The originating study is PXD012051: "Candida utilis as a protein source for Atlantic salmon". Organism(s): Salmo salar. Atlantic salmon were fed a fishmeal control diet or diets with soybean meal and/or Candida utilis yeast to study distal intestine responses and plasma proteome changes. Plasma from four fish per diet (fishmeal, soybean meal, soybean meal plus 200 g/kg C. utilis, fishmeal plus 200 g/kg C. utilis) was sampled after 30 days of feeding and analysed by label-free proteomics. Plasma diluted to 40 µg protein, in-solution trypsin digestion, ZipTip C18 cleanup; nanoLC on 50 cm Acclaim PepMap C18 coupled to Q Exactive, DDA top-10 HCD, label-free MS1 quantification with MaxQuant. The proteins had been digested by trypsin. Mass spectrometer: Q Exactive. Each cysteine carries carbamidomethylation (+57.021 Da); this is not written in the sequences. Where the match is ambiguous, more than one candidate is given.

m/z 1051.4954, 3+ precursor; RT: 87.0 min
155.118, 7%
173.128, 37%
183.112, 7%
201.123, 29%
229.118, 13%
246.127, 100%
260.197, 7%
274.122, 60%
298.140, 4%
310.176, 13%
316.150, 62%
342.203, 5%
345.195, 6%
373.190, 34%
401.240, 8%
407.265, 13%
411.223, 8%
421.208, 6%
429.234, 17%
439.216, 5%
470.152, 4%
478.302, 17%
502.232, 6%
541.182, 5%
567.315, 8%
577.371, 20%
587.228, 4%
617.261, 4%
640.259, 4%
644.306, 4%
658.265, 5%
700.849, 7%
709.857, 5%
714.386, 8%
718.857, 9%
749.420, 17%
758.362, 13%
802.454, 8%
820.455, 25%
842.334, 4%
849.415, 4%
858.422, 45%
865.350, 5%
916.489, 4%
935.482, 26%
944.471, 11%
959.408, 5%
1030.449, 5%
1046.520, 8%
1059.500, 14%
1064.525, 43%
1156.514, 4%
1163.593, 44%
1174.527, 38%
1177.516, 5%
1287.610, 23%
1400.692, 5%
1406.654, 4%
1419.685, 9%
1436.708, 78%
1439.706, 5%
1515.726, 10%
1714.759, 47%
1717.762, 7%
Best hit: N[Deamidated]ILDYTCERRAQYISDGTECVEAFLK
Assignment confidence: 0.45
Measured neutral mass: 3151.464 Da
What each peak is: 201.123 (a2), 229.118 (b2), 260.197 (y2), 342.203 (b3), 345.195 (y6-NH3++), 407.265 (y3), 439.216 (b4-H2O), 478.302 (y4), 849.415 (y7-NH3)